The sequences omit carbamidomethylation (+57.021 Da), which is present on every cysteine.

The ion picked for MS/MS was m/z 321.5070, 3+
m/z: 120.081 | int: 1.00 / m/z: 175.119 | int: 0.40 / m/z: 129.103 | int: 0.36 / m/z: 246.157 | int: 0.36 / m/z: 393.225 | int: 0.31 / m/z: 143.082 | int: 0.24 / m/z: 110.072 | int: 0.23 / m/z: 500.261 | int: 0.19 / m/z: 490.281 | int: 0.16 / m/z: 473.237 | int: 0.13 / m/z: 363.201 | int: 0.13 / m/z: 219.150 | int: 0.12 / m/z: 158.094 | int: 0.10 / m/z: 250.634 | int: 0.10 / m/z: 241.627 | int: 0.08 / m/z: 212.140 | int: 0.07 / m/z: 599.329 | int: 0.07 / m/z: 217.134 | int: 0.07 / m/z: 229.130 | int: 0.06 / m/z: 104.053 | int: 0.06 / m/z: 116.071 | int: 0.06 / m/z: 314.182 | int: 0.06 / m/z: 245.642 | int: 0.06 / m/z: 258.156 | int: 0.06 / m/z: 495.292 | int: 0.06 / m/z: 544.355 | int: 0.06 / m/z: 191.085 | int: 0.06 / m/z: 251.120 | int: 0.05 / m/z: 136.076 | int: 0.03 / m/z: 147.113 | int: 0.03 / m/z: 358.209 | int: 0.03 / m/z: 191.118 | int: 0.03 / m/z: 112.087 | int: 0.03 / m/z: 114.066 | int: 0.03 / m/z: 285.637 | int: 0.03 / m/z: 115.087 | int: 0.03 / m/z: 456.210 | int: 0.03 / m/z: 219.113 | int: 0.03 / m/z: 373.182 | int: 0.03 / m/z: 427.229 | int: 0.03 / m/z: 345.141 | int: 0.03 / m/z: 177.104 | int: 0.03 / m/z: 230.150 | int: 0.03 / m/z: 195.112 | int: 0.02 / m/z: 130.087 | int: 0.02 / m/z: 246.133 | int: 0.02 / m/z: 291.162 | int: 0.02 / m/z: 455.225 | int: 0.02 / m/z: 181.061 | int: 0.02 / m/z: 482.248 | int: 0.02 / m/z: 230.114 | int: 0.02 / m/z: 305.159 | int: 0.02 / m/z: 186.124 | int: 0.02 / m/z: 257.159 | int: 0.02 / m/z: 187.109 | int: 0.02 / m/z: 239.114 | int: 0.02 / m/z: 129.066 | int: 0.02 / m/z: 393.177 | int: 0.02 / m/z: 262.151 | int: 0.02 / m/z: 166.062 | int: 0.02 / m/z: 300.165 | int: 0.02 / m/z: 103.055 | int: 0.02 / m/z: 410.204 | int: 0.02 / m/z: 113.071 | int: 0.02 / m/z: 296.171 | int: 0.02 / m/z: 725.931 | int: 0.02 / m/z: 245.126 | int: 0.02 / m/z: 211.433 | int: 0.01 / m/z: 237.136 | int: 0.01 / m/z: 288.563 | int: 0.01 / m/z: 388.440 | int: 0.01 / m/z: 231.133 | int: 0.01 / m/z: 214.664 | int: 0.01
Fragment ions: 175.12: y1 +R | 246.16: y2 +A | 393.23: y3 +F | 490.28: y4 +P | 245.64: y4 2+ | 245.13: y6 3+ +QD | 230.15: b2 +KT | 358.21: b3 +Q | 473.24: b4 +D | 158.09: y1-NH3 | 229.13: y2-NH3 | 212.14: b2-H2O | 455.23: b4-H2O | 456.21: b4-NH3 | 191.12: FA-CO internal | 219.11: FA internal | 230.11: TQ internal | 345.14: TQD internal | 112.09: imm(R-NH3) | 120.08: imm(F)
Shortlist:
1) KTQDPFAR (confident, 99%)
PTMs: none
Chemical formula: C42H67N13O13
Calculated mass: 961.4981 Da
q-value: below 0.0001
Organism: Neurospora crassa
Residues whose order the peaks leave open: K1-T2

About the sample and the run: In terms of species, the sample is from Neurospora crassa. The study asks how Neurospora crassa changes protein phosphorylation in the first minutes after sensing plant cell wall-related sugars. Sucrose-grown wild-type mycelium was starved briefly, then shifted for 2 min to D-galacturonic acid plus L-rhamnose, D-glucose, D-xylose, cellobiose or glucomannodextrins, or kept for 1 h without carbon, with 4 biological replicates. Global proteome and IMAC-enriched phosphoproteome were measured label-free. Conditions of this sample: strain: FGSC 2489; genotype: wild type; medium: Vogel's salts, pre-grown on 2% sucrose; treatment: D-xylose; dose: 2 mM; time: 2 minute. Proteins were digested with trypsin. Mass spectrometer used: Q Exactive.